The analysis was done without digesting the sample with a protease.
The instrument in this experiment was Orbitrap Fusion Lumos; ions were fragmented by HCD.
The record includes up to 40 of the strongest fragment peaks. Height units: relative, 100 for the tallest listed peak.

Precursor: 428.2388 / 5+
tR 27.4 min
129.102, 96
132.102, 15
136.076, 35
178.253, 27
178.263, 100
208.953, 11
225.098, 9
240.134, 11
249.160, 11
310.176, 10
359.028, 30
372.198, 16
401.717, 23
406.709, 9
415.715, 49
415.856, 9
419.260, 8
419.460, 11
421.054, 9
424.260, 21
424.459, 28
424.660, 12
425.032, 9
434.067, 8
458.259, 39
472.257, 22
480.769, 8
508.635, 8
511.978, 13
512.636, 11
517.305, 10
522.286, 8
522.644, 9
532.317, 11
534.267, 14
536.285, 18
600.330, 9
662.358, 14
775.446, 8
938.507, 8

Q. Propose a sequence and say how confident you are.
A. RAGSSRQSIQKYIKSHYK
Reliability: 99%

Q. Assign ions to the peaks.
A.
129.102  y1-H2O+
136.076  imm(Y)
310.176  y2+
372.198  b4+
406.709  b8-H2O++
415.715  b8++
472.257  b9++
534.267  y4+
536.285  b10++
600.330  b11++
662.358  y5+
775.446  y6+
938.507  y7+